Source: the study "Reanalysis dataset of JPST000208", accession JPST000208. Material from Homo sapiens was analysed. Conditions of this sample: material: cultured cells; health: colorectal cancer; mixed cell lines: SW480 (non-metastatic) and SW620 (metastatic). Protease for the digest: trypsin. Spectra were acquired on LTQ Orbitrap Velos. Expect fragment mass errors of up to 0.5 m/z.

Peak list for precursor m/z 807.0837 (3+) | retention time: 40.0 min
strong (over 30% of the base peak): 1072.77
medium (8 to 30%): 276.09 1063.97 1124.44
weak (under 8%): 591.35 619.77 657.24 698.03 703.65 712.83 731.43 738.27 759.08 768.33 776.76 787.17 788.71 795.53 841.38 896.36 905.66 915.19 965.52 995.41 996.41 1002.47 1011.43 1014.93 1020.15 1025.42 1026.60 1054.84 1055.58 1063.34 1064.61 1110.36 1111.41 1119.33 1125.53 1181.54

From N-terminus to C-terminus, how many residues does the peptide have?
A total of 21 residues.

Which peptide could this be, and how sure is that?
- LNGLENRVEVGKDQEFTVDTR 99%

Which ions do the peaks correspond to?
y2 at 276.09, y12++ at 698.03, b13++ at 712.83, y6 at 738.27, b14++ at 776.76, b15++ at 841.38, b8 at 896.36, y8 at 995.41, y8 iso1 at 996.41, y17-H2O++ at 1002.47, b18++ at 1014.93, b9 at 1025.42, b9 iso1 at 1026.60, b19-NH3++ or b19-H2O++ at 1063.97, b19++ at 1072.77, y9 at 1110.36, y9 iso1 at 1111.41, b10 at 1124.44, b10 iso1 at 1125.53, b11 at 1181.54

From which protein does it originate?
Filamin-B (FLNB, O75369), residues 949 to 969.

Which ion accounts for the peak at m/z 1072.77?
That's b19++ at m/z 1072.77, in other words the first 19 residues (LNGLENRVEVGKDQEFTVD), charge 2+.

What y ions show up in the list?
y2, y6, y8, y9 and y12.

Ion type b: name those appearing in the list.
b8, b9, b10, b11, b13, b14, b15, b18 and b19.